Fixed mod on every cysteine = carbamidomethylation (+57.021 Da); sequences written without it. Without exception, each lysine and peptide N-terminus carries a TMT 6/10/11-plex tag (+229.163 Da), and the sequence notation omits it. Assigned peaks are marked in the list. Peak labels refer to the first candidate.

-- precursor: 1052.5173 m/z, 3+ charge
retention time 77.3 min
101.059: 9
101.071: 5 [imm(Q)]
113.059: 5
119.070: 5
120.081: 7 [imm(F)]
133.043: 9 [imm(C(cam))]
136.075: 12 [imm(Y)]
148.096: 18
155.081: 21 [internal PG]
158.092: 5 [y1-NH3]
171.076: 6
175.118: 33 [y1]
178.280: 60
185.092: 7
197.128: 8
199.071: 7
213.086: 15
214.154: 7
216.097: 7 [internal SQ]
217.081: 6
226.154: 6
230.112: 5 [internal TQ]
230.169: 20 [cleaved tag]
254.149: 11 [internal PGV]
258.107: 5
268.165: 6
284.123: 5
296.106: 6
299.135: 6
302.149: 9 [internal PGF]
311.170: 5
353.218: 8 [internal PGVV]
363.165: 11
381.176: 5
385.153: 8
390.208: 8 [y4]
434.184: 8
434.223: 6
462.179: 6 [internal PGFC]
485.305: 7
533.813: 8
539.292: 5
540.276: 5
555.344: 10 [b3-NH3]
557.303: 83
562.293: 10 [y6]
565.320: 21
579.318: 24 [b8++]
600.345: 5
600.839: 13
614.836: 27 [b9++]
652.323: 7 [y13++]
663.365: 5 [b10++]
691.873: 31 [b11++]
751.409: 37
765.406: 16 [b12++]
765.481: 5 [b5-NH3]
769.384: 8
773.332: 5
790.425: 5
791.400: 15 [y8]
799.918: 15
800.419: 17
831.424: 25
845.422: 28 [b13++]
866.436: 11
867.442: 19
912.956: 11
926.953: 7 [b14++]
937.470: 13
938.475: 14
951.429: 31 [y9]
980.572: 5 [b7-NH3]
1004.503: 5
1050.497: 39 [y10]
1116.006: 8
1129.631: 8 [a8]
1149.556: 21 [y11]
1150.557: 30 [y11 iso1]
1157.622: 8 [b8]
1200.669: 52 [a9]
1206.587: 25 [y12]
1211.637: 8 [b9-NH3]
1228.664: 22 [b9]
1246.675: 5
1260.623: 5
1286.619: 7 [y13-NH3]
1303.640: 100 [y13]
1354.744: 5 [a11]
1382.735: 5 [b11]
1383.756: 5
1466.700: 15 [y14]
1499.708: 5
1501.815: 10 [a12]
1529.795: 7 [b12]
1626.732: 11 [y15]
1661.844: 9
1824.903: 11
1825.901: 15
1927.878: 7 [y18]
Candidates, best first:
- SVRPLSQCAPGFCYPGVVCTQTASGAR (99%)
Theoretical neutral mass: 3154.5313 Da | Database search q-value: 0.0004 | Peptide ends: one end was not made by the enzyme | Order not fixed by the main ion series: S1-C8, T20-Q21, T22-A23, S24-A26

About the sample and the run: Organisms in this study: Canis lupus familiaris and Angiostrongylus vasorum. The study asks which canine blood proteins are cleaved by excretory/secretory proteins (ESP, containing proteases) of the nematode Angiostrongylus vasorum. Plasma and serum from 5 healthy dogs were incubated with ESP or PBS. N-terminal peptides were enriched by TAILS with TMT10plex labelling, so each run holds all 10 samples of one material, injected in technical triplicate. The sample: material: plasma (citrate); health: healthy; tmt channels: Angiostrongylus vasorum ESP-treated and PBS control, 5 dogs each; extract: post-polymer N-terminal peptides (TAILS). Enzyme used for proteolysis: trypsin. The mass spectrometer used was Orbitrap Fusion Lumos, with HCD as the fragmentation method.